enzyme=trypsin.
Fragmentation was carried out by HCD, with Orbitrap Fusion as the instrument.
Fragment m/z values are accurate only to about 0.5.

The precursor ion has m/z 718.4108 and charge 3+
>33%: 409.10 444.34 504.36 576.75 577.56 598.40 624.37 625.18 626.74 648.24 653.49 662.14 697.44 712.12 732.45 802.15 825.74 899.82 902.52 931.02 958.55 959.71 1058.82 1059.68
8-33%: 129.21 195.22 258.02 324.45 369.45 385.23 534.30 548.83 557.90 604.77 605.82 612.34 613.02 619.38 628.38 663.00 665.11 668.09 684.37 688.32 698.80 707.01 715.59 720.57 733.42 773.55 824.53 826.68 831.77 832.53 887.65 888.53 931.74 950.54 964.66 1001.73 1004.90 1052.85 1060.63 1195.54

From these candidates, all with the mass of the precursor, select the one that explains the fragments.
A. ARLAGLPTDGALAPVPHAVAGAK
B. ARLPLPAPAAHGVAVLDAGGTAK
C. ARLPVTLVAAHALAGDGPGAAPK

Select B (ARLPLPAPAAHGVAVLDAGGTAK).

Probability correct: 99%
Fragment assignments: y6 at 504.36 | y7 at 619.38 | y8 at 732.45 | y10 at 902.52 | y11 at 1001.73 | y12 at 1058.82 | y13 at 1195.54 | y13++ at 598.40 | y18++ at 802.15 | b8++ at 409.10 | b9 at 887.65 | b9++ at 444.34 | b10 at 958.55 | b12++ at 576.75 | b12+++ at 385.23 | b13++ at 626.74 | b14++ at 662.14 | b17++ at 825.74 | y1-H2O at 129.21 | b10 isotope at 959.71